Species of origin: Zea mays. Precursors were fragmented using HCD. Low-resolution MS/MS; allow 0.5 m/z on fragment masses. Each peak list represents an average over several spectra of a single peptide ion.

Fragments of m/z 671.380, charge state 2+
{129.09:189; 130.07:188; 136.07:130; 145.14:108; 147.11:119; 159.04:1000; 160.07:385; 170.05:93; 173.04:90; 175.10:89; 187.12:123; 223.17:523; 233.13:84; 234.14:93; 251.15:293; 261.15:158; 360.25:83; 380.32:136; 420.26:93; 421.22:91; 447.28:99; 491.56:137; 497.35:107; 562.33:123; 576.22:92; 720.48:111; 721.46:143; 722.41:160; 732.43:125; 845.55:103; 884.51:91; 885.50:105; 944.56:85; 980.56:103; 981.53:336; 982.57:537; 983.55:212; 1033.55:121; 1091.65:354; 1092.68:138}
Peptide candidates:
  HIFVIAVDSVNK [99%]
Monoisotopic mass: 1340.7452 Da
Intensity explained: 47%
Cleavages seen: 9 of 11
Peaks accounted for: y1 147.11 | y2 261.15 | y3 360.25 | y4 447.28 | y5 562.33 | y7 732.43 | y8 845.55 | y9 944.56 | y10 1091.65 | b2 251.15 | b4 497.35 | b9 982.57 | y1-H2O 129.09 | b2-H2O 233.13 | b3-H2O 380.32 | a2 223.17 | b9 iso1 983.55 | y10 iso1 1092.68